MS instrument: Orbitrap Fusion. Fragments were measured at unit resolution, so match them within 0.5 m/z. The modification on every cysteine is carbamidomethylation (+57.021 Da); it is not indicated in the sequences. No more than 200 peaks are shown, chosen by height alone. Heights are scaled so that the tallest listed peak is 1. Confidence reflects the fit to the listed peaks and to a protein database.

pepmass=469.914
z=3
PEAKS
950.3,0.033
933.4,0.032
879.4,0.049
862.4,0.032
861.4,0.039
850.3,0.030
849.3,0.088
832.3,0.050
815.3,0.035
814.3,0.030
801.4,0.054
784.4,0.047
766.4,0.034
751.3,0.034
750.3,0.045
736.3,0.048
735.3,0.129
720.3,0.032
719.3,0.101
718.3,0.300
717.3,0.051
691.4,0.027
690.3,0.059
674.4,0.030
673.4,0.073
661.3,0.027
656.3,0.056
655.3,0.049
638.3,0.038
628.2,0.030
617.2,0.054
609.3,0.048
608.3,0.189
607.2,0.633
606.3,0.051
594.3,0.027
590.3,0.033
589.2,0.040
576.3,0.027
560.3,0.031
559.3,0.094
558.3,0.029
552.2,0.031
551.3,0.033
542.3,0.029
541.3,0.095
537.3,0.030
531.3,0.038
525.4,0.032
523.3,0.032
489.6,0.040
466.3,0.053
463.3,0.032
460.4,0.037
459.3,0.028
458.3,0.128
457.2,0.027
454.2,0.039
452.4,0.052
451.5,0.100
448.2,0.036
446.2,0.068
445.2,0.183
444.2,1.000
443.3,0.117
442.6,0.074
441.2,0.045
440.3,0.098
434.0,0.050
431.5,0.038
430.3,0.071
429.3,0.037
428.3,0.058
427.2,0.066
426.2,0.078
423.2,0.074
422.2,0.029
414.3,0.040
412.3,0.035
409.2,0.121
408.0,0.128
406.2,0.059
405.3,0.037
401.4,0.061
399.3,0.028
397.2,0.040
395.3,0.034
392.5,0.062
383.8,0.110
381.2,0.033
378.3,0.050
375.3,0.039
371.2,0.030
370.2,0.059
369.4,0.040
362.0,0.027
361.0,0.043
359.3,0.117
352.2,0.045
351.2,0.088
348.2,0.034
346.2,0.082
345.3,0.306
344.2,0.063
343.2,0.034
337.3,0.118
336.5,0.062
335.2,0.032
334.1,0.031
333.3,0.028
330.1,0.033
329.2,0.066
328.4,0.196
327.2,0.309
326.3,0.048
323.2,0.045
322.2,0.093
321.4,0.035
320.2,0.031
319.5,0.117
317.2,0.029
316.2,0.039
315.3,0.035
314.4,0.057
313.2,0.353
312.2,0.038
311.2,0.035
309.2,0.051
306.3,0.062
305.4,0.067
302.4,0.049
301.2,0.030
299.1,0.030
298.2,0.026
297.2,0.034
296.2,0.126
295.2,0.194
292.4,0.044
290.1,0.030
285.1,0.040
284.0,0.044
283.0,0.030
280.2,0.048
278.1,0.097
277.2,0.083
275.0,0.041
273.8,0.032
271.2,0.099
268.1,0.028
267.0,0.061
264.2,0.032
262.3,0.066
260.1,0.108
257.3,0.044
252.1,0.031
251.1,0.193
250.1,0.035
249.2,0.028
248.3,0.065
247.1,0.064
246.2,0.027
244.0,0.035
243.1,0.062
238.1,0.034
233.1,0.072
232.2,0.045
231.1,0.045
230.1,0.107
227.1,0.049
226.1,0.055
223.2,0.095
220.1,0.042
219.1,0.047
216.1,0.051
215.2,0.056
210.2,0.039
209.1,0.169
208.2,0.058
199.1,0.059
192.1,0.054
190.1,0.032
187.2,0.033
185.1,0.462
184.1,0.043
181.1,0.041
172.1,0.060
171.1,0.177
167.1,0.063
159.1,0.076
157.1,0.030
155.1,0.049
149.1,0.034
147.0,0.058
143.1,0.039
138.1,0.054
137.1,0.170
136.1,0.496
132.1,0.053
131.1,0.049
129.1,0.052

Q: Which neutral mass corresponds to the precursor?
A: 1406.720 Da, calculated as (m/z − 1.00728) × 3.

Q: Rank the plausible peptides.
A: K[Label:13C(6)15N(2)]AHLTNQYMQR[Label:13C(6)15N(4)] [very high]

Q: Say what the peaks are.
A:
136.1 → immonium Y
185.1 → y1
208.2 → b2
230.1 → b4++
271.2 → b5-H2O++
295.2 → y2-H2O
313.2 → y2
327.2 → b3-H2O
337.3 → b6++
345.3 → b3
440.3 → b4-H2O
444.2 → y3
445.2 → y3 M+1
458.3 → b4
459.3 → b4 M+1
541.3 → b5-H2O
559.3 → b5
560.3 → b5 M+1
607.2 → y4
608.3 → y4 M+1
673.4 → b6
674.4 → b6 M+1
718.3 → y5-NH3
719.3 → y5-NH3 M+1
735.3 → y5
736.3 → y5 M+1
801.4 → b7
849.3 → y6
850.3 → y6 M+1

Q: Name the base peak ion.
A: m/z: 444.2 | Ion: y3 | Description: the last 3 residues (MQR), charge 1+

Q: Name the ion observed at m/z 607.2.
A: The peak at m/z 607.2 is assigned to y4, which represents the last 4 residues (YMQR), charge 1+.